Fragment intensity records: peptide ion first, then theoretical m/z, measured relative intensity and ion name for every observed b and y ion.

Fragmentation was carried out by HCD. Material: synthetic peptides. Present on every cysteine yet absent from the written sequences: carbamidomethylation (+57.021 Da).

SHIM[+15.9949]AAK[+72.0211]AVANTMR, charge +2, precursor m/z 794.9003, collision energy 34
175.119	501	y1
225.098	999	b2
338.182	414	b3
485.218	149	b4
521.250	50	y4
556.255	43	b5
592.287	119	y5
627.292	46	b6
691.356	113	y6
762.393	250	y7
827.408	38	b7
962.509	271	y8
1033.546	338	y9
1104.583	364	y10
1251.618	232	y11
1364.703	132	y12

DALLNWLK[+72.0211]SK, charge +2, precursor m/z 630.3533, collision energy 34
147.113	98	y1
187.071	765	b2
234.145	219	y2
300.155	761	b3
413.239	57	b4
434.261	717	y3
527.282	70	b5
547.345	508	y4
713.362	40	b6
733.424	450	y5
847.467	999	y6
960.551	679	y7
1073.635	104	y8

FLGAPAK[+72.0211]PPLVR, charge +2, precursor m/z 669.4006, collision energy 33
175.119	53	y1
261.160	198	b2
274.187	6	y2
318.181	432	b3
389.218	34	b4
391.250	29	y6++
426.769	6	y7++
475.295	335	y8++
484.324	26	y4
486.271	6	b5
510.814	19	y9++
557.308	9	b6
581.377	503	y5
757.424	9	b7
781.493	86	y6
852.530	91	y7
949.583	999	y8
1020.620	26	y9
1077.641	372	y10

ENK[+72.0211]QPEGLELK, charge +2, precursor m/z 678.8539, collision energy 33
147.113	83	y1
244.093	25	b2
260.197	92	y2
389.239	68	y3
393.224	13	y7++
444.209	126	b3
502.324	27	y4
559.345	138	y5
572.267	14	b4
688.388	29	y6
785.440	999	y7
913.499	58	y8
1113.615	58	y9

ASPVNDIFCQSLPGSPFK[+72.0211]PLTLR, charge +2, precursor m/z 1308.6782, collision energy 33
175.119	73	y1
256.129	10	b3
288.203	29	y2
355.198	27	b4
389.251	29	y3
502.335	8	y4
584.267	27	b6
599.388	264	y5
697.352	36	b7
799.504	53	y6
844.420	19	b8
946.572	8	y7
1043.625	230	y8
1130.657	29	y9
1187.678	57	y10
1284.731	999	y11
1397.815	107	y12
1484.847	136	y13
1612.906	55	y14

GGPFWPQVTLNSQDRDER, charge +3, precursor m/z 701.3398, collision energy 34
115.050	18	b2
175.119	229	y1
212.103	136	b3
304.162	360	y2
359.171	47	b4
419.188	18	y3
545.251	125	b5
575.290	65	y4
617.295	40	y10++
666.829	33	y11++
730.858	46	y12++
779.384	999	y13++
818.375	14	y6
872.424	195	y14++
945.958	67	y15++